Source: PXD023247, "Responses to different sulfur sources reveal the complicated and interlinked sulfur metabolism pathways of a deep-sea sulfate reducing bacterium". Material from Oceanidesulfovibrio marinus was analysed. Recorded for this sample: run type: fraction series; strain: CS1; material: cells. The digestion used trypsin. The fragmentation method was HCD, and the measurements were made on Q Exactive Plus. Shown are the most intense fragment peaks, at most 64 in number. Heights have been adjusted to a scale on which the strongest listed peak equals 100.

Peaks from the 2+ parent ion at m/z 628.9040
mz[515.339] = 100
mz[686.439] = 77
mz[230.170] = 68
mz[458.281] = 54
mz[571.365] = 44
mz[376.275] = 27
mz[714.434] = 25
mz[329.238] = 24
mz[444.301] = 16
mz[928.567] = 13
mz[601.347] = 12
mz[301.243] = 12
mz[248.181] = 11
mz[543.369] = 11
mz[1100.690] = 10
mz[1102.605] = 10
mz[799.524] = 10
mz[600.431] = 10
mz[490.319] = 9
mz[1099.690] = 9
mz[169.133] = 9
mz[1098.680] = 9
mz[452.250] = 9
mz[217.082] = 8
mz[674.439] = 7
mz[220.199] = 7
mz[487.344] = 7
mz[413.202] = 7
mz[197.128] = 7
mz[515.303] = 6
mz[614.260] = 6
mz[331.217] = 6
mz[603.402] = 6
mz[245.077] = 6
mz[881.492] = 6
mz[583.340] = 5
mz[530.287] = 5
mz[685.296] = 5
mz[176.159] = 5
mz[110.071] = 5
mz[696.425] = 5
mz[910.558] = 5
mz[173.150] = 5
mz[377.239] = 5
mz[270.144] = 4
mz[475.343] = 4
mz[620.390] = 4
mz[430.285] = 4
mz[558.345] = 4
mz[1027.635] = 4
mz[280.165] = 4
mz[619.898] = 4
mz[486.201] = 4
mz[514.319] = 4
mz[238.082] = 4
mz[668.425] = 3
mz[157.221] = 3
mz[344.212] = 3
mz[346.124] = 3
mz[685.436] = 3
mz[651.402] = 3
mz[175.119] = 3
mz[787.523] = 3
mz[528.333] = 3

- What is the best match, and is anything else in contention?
  (tmt)-VEIPVNK(tmt)
Assignment confidence: 99%
Other contenders: none

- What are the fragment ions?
  230.170 (whole tag), 301.243 (a1), 329.238 (b1), 376.275 (y1), 430.285 (a2), 458.281 (b2), 490.319 (y2), 543.369 (a3), 571.365 (b3), 619.898 (precursor-H2O²⁺), 620.390 (precursor-NH3²⁺), 668.425 (y4-H2O), 686.439 (y4), 799.524 (y5), 910.558 (y6-H2O), 928.567 (y6)